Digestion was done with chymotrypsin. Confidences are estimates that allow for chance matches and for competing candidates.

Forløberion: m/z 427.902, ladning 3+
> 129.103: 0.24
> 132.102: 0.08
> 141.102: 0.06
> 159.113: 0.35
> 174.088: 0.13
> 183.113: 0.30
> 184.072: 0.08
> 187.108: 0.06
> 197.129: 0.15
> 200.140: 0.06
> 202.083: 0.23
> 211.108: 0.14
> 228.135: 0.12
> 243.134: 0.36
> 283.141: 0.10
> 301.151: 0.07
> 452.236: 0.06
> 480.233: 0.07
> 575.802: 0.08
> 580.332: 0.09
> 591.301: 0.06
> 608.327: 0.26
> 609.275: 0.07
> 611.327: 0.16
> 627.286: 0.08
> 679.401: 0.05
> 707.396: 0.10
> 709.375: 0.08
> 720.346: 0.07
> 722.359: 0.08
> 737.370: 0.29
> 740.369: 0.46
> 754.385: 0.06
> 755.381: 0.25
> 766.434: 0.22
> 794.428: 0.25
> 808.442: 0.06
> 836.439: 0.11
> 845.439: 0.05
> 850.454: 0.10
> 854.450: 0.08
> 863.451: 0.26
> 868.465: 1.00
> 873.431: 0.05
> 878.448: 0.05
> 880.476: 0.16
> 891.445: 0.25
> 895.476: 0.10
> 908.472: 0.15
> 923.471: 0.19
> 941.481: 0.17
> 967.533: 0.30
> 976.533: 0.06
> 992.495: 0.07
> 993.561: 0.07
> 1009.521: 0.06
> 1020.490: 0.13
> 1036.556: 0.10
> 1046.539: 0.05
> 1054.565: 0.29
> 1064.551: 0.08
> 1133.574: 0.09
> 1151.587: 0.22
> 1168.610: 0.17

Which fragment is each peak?
- y1, 132.102
- a2, 200.140
- b2-NH3, 211.108
- b2, 228.135
- y2-H2O, 243.134
- internal-NSV-H2O, 283.141
- internal-NSV, 301.151
- internal-ERGH, 480.233
- b10++, 575.802
- y5, 611.327
- y6-H2O, 722.359
- y6, 740.369
- y7-H2O, 850.454
- y7, 868.465
- y8, 967.533
- y9-H2O, 1036.556
- y9, 1054.565
- b10-NH3, 1133.574
- y10-NH3, 1151.587
- y10, 1168.610

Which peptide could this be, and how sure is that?
1. LNSVKERGHEL, 99%

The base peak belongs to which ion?
The ion observed at m/z 868.465 is y7. It represents the last 7 residues (KERGHEL), charge 1+.

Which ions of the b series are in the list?
b2 and b10.

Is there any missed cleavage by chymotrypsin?
1, namely after L1.

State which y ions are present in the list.
y1, y5, y6, y7, y8, y9 and y10.